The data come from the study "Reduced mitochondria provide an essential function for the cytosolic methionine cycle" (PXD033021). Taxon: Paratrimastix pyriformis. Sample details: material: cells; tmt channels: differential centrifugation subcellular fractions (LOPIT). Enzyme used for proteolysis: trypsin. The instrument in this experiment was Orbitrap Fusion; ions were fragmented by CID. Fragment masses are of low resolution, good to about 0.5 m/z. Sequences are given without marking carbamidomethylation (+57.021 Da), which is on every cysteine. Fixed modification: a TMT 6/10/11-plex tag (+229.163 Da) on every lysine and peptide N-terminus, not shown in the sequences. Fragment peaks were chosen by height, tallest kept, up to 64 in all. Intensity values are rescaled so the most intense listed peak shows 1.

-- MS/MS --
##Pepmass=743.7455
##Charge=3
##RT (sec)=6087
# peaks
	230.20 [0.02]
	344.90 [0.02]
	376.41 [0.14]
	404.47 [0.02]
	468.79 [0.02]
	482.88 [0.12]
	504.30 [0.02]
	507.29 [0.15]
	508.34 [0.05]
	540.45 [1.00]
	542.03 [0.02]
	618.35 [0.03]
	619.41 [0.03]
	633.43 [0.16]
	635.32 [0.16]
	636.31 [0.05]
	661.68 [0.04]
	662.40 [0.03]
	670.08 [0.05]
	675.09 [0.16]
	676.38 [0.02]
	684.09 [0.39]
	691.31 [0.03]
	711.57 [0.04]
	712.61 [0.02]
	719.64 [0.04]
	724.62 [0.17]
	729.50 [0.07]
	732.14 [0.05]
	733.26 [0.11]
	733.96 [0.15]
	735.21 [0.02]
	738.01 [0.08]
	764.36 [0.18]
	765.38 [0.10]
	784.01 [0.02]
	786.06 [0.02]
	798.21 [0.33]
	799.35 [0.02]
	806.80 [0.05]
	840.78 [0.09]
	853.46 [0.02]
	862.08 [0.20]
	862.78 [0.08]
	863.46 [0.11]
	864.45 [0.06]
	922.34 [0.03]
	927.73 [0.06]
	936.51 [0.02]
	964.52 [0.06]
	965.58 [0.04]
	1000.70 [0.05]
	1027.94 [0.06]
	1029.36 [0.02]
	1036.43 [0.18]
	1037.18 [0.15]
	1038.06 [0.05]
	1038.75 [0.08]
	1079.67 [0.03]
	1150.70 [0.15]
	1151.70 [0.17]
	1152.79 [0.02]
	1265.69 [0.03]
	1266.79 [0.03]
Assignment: TKFEDWTVEQMK
Match probability: 99%
Monoisotopic mass: 2228.2120 Da
Mass error: +1.2 ppm
Bonds covered: 6 of 11
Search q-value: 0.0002
Taxon: Paratrimastix pyriformis
Observed mass: 2228.215 Da
Annotated peaks:
376.41	y(1)
482.88	y(6)++ or b(4)++
507.29	y(2)
508.34	y(2) 13C
540.45	b(5)++
618.35	y(3)-NH3
633.43	y(8)++ or b(6)++
635.32	y(3)
636.31	y(3) 13C
675.09	b(7)-H2O++
684.09	b(7)++
724.62	b(8)-H2O++
733.26	b(8)++
764.36	y(4)
765.38	y(4) 13C
798.21	b(9)++
862.08	b(10)++
863.46	y(5)
864.45	y(5) 13C
927.73	b(11)++
1079.67	b(5)
1150.70	y(7)